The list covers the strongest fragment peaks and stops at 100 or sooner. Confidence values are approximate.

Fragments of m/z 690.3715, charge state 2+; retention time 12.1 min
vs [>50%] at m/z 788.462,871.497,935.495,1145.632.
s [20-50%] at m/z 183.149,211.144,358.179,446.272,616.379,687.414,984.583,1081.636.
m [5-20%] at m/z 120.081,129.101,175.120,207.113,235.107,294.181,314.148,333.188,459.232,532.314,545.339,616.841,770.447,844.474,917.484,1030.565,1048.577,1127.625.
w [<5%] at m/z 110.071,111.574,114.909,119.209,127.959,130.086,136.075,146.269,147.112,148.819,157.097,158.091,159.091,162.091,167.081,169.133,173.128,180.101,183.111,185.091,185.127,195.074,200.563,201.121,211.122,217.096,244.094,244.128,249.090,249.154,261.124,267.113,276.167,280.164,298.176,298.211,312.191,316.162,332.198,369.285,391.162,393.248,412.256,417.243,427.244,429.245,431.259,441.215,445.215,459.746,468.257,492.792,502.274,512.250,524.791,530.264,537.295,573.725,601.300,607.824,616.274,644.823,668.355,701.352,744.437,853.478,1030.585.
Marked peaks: y1 +R (175.120), y2 +T (276.167), y3 +G (333.188), y4 +L (446.272), y5 +V (545.339), y6 +A (616.379), y7 +A (687.414), y8 +T (788.462), y9 +M[Oxidation] (935.495), y9^2 (468.257), y10 +L (1048.577), y10^2 (524.791), y11 +P (1145.632), y12^2 +S (616.841), b2 +FS (235.107), y1-NH3 (158.091), y3-NH3 (316.162), y4-NH3 (429.245), y8-H2O (770.447), y9-CH4SO (871.497), y9-H2O (917.484), y9-NH3^2 (459.746), y10-CH4SO (984.583), y10-H2O (1030.565), y10-CH4SO^2 (492.792), y11-CH4SO (1081.636), y11-H2O (1127.625), y12-H2O^2 (607.824), b2-H2O (217.096), b3-H2O (314.148), a2 (207.113), internal SP-CO (157.097), internal SP-H2O (167.081), internal PL-CO (183.149), internal SP (185.091), internal PL (211.144), internal TAA (244.128), internal M[Oxidation]T (249.090), internal LM[Oxidation] (261.124), internal SPL-H2O (280.164), internal SPL (298.176), internal PLM[Oxidation] (358.179), internal M[Oxidation]TAA (391.162), internal PLM[Oxidation]TA (530.264), internal PLM[Oxidation]TAA (601.300), immonium F (120.081)
Proposed peptide: FSPLM[Oxidation]TAAVLGTR (0.99)
Mods: oxidation on M5 | Molecular formula: C61H102N16O18S | Theoretical neutral mass: 1378.7279 Da | Precursor mass error: +0.4 ppm | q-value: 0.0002

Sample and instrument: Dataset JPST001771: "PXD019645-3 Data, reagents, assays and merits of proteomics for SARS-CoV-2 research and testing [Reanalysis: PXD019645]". The sample: material: cells. Proteolytic enzyme: trypsin. What were the spectra measured on? Orbitrap Fusion Lumos.